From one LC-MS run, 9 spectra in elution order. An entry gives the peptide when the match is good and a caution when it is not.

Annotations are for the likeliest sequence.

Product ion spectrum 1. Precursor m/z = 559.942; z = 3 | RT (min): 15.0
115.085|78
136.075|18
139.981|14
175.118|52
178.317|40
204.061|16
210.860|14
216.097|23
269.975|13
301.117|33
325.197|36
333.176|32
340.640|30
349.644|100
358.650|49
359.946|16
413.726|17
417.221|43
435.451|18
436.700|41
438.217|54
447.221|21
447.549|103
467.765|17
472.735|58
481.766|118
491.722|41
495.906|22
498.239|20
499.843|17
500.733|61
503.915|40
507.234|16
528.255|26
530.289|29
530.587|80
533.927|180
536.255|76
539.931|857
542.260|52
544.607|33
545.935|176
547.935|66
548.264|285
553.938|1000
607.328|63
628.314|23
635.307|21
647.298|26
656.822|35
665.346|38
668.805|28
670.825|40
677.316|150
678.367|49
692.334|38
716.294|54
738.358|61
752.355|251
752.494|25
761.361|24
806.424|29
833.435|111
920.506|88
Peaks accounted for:
175.118 y1+
716.294 y6+
358.650 y6++
436.700 y7++
500.733 y8++
536.255 y9++
677.316 y12++
503.915 y13+++
325.197 b3+
607.328 b6+
678.367 b7+
806.424 b8+
481.766 b9++
530.289 b10++
635.307 b12++
670.825 b13++
752.355 b14++
301.117 y5-H2O++
349.644 y6-H2O++
491.722 y8-H2O++
668.805 y12-NH3++
553.938 parent-H2O+++
136.075 imm. Y
Match: APRPGQAQRPEGAYR with an aluminium ion in place of three protons (+23.958 Da); the site is not settled
Confidence in the match: 90%

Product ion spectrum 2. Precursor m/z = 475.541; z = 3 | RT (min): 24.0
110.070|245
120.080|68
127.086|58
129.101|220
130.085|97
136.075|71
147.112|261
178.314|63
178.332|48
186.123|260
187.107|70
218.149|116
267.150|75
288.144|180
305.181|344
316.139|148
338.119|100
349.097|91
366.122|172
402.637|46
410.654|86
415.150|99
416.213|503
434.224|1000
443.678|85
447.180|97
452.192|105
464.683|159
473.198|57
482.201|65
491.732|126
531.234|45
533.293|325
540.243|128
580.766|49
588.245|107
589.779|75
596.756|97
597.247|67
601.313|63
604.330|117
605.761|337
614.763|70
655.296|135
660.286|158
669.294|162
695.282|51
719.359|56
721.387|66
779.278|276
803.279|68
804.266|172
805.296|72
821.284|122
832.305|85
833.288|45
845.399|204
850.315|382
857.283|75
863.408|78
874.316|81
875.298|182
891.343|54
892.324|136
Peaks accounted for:
147.112 y1+
218.149 y2+
305.181 y3+
434.224 y4+
533.293 y5+
267.150 y5++
604.330 y6+
719.359 y7+
863.408 y9+
614.763 y11++
821.284 b7+
892.324 b8+
129.101 y1-H2O+
130.085 y1-NH3+
416.213 y4-H2O+
845.399 y9-H2O+
491.732 y10-H2O++
605.761 y11-H2O++
655.296 y12-H2O++
803.279 b7-H2O+
804.266 b7-NH3+
402.637 b7-NH3++
874.316 b8-H2O+
875.298 b8-NH3+
366.122 internal C[Nethylmaleimide]H
110.070 imm. H
Match: N[Ammonia-loss]VC[Nethylmaleimide]HGSDAVESAK
Confidence in the match: 75%

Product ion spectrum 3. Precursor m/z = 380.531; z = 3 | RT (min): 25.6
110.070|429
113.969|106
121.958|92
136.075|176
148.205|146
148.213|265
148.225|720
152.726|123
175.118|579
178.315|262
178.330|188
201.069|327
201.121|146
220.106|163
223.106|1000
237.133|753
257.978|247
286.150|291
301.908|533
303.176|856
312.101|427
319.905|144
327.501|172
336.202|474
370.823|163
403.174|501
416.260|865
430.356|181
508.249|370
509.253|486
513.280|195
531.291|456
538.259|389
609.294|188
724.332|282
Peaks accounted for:
175.118 y1+
303.176 y2+
416.260 y3+
531.291 y4+
237.133 b2+
336.202 b3+
538.259 b5+
609.294 b6+
724.332 b7+
286.150 y2-NH3+
513.280 y4-H2O+
110.070 imm. H
Match: VHVSN[Deamidated]ADLQR
Confidence in the match: 95%

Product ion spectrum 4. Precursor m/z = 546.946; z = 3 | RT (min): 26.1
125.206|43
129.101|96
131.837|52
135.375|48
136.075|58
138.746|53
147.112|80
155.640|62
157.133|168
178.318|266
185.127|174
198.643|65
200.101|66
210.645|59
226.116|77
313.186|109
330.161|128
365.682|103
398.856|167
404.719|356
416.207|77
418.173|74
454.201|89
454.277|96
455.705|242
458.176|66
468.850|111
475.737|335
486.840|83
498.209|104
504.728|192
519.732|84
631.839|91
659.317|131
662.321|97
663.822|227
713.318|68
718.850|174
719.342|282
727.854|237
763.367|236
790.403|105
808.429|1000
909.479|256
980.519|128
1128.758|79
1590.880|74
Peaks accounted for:
147.112 y1+
454.277 y4+
808.429 y7+
404.719 y7++
909.479 y8+
980.519 y9+
663.822 y12++
727.854 y13++
763.367 y14++
185.127 b2+
313.186 b3+
659.317 b6+
129.101 y1-H2O+
718.850 y13-H2O++
719.342 y13-NH3++
713.318 b7-NH3+
157.133 a2+
200.101 internal AQ
226.116 internal PQ
418.173 internal AQAM[Oxidation]
662.321 internal PQELGH
Match: IAQAM[Oxidation]QATPQELGHK
Confidence in the match: 99%

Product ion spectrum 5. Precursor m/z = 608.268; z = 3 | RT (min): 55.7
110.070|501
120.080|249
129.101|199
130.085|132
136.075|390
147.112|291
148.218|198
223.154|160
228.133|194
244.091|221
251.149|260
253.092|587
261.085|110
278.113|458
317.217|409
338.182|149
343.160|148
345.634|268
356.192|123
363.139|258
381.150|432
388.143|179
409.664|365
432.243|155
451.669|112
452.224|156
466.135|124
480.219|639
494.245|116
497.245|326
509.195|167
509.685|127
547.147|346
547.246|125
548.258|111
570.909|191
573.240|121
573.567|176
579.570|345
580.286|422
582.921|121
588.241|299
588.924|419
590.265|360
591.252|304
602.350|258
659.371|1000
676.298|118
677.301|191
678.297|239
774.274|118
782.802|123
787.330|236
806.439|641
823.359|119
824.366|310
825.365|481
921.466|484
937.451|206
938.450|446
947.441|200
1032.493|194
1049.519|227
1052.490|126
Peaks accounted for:
147.112 y1+
317.217 y3+
432.243 y4+
602.350 y6+
659.371 y7+
806.439 y8+
921.466 y9+
1049.519 y10+
251.149 b2+
547.147 b4+
774.274 b6+
451.669 b7++
129.101 y1-H2O+
130.085 y1-NH3+
1032.493 y10-NH3+
580.286 y11-H2O++
223.154 a2+
228.133 internal GGL
343.160 internal GGLD
356.192 internal QVQ
110.070 imm. H
120.080 imm. F
Match: LHDQVQQDFGGLDGLK and an iron(III) ion in place of three protons (+52.911 Da), position not fixed by the fragments
Confidence in the match: 90%

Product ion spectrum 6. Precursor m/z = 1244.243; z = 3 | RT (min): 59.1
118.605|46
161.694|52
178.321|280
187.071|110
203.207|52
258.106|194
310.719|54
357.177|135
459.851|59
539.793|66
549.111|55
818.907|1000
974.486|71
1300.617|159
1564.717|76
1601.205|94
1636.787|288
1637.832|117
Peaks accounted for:
1300.617 y12+
1636.787 y16+
818.907 y16++
974.486 y19++
187.071 b2+
258.106 b3+
357.177 b4+
Match: DAAVSSPTAN[Deamidated]GTSSHSSGPAPVDPPAAPSLGSFSPSHER
Confidence in the match: 60%

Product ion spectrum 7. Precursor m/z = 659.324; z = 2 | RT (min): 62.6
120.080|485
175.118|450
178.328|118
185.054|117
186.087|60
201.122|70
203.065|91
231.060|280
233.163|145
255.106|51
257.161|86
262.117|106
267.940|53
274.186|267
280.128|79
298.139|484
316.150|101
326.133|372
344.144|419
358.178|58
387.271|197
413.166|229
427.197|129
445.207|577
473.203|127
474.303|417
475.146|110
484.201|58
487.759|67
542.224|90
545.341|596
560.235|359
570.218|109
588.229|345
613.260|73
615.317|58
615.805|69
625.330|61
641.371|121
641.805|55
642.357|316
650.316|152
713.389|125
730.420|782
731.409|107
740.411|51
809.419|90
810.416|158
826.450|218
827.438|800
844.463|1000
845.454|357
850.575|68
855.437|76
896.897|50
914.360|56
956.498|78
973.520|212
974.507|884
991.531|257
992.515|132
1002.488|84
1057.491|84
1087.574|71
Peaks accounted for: nothing assigned
Match: no reliable match

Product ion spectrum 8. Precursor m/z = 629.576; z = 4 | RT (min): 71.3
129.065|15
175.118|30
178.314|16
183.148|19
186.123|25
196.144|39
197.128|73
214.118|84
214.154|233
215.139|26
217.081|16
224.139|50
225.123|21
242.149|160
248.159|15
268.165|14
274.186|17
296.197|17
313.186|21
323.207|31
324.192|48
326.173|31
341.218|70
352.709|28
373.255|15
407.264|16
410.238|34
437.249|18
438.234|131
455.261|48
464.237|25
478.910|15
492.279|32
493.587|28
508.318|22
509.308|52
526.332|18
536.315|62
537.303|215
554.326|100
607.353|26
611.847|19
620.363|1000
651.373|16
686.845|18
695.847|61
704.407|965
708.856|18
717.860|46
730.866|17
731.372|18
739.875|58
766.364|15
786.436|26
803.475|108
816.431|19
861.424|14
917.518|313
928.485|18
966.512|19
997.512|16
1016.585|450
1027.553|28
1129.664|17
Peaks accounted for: nothing assigned
Match: unidentified

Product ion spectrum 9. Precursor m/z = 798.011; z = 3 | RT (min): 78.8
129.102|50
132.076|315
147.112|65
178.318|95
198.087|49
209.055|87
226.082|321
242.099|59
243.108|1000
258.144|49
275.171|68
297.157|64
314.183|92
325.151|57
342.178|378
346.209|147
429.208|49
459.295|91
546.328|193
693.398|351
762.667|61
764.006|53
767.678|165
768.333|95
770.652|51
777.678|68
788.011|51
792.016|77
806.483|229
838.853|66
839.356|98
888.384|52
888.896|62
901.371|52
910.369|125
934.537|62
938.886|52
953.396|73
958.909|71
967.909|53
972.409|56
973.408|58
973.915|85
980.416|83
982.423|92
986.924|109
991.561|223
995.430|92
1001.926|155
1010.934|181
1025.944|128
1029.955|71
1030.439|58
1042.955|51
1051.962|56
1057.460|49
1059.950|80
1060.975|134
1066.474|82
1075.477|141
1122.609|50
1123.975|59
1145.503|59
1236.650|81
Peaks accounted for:
147.112 y1+
275.171 y2+
346.209 y3+
459.295 y4+
546.328 y5+
693.398 y6+
806.483 y7+
934.537 y8+
991.561 y9+
1122.609 y10+
1236.650 y12+
838.853 y17++
888.384 y18++
982.423 y20++
1025.944 y21++
1075.477 y22++
243.108 b2+
342.178 b3+
429.208 b4+
129.102 y1-H2O+
258.144 y2-NH3+
973.408 y20-H2O++
973.915 y20-NH3++
1066.474 y22-H2O++
226.082 b2-NH3+
325.151 b3-NH3+
314.183 a3+
792.016 parent-H2O+++
839.356 y17++ isotope
Match: NQVSGMVGGGSEGGMGQLFSLAQK with an iron(III) ion in place of three protons (+52.911 Da); the site is not settled
Confidence in the match: 90%

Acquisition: Organisms in this study: Yarrowia lipolytica and Rhodotorula toruloides. Recorded for this sample: strain: IFO0880; material: cells; method: label-free data-dependent acquisition, Orbitrap Fusion Lumos. Proteins were subjected to digestion with trypsin. The spectra were recorded with HCD fragmentation.